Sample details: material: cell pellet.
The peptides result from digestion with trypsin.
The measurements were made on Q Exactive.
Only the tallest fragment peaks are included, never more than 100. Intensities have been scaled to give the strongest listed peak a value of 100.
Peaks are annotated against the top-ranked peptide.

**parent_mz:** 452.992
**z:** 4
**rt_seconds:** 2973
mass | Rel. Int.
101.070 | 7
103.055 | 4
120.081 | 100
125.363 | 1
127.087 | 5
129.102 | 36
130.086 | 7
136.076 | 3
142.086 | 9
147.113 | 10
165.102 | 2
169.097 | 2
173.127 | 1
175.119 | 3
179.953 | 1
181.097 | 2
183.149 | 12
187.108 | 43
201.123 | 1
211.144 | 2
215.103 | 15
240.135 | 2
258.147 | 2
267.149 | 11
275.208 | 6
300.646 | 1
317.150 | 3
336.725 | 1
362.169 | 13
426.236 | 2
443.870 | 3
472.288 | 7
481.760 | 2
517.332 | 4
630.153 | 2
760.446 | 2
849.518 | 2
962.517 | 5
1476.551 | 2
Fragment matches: y1 +K 147.113, y2 +K 275.208, y4 +LE 517.332, y6 +DK 760.446, y8 +DS 962.517, y8²⁺ 481.760, b2 +DV 215.103, b3 +F 362.169, y1-H2O 129.102, y1-NH3 130.086, a2 187.108, internal PL-CO 183.149, internal PL 211.144, internal EK-H2O 240.135, internal EK 258.147, imm. Q 101.070, imm. F 120.081
Leading candidate: DVFFQPLDSDKLEKK
Match confidence: 0.99
Chemical formula: C83H129N19O26; Intensity explained: 79%; From protein: Beta-galactosidase (lacZ, A0A0B7GXG2); Position in protein: 168-182